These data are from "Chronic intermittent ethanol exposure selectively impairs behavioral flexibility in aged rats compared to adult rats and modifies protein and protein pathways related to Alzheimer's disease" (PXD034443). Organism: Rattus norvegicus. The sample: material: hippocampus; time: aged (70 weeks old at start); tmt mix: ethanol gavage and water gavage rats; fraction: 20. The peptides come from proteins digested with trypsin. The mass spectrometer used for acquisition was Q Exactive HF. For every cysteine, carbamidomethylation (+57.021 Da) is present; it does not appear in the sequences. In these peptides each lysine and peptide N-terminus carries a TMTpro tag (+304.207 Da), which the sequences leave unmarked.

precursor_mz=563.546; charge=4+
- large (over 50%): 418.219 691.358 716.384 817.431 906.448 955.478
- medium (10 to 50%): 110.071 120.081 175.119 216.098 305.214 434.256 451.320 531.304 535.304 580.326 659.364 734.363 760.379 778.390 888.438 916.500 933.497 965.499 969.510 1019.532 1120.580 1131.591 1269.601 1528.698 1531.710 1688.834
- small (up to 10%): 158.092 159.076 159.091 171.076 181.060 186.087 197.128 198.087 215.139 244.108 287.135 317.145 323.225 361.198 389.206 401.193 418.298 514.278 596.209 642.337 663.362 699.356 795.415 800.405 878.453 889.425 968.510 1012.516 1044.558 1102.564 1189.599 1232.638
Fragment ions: 175.119 [y1 +R]; 361.198 [y2 +W]; 418.219 [y3 +G]; 531.304 [y4 +I]; 659.364 [y5 +Q]; 716.384 [y6 +G]; 817.431 [y7 +T]; 916.500 [y8 +V]; 1044.558 [y9 +Q]; 1131.591 [y10 +S]; 1232.638 [y11 +T]; 434.256 [b1 +E]; 691.358 [b3 +EQ]; 778.390 [b4 +S]; 906.448 [b5 +Q]; 1019.532 [b6 +I]; 1120.580 [b7 +T]; 158.092 [y1-NH3]; 401.193 [y3-NH3]; 514.278 [y4-NH3]; 642.337 [y5-NH3]; 699.356 [y6-NH3]; 800.405 [y7-NH3]; 760.379 [b4-H2O]; 888.438 [b5-H2O]; 889.425 [b5-NH3]; 1102.564 [b7-H2O]; 1189.599 [b8-H2O]; 535.304 [a2]; 663.362 [a3]; 878.453 [a5]; 159.076 [internal TG]; 186.087 [internal GQ]; 197.128 [internal IT-H2O]; 198.087 [internal QS-H2O]; 215.139 [internal IT]; 216.098 [internal QS]; 244.108 [internal GW]; 287.135 [internal TGQ]; 317.145 [internal TSQ]; 159.091 [Imm-W]; 305.214 [tag ion]
Proposed peptides:
1. EEQSQITSQVTGQIGWR (confidence 0.99)
Mods: only the fixed ones | Formula: C90[13C]7H156N26[15N]2O33 | Matched intensity: 67% | Cleavages seen: 15 of 16 | Measured neutral mass: 2250.155 Da | Residues the ladder does not order: E2-Q3